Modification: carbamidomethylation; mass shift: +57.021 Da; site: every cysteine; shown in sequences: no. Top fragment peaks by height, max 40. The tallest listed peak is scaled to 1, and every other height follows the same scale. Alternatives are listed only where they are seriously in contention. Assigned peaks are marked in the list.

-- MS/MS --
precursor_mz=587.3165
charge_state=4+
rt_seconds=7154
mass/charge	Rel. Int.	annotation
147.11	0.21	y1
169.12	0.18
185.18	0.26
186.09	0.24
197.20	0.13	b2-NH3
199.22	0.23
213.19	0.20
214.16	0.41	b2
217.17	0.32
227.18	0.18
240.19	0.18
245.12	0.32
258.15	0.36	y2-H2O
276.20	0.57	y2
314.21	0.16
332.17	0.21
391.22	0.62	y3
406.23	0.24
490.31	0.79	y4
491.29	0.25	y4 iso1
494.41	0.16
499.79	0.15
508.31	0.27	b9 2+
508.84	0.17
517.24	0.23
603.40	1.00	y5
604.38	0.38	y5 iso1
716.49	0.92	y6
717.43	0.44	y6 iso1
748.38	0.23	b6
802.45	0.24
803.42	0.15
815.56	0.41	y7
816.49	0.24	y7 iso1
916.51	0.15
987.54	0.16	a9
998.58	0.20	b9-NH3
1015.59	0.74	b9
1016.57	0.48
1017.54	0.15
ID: VNTNYRPGLPFSGQVLLVDEK (99%)
PTMs: none
Chemical formula: C106H168N28O32
Calculated monoisotopic mass: 2345.2379 Da
Error: -0.4 ppm
Explained intensity: 64%
Source protein: Pregnancy zone protein (Pzp, Q61838)
Residues: 354-374
Observed mass: 2345.237 Da

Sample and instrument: Sample source (organism): Mus musculus. Digestion of the proteins employed trypsin. Low-resolution MS/MS; allow 0.5 m/z on fragment masses.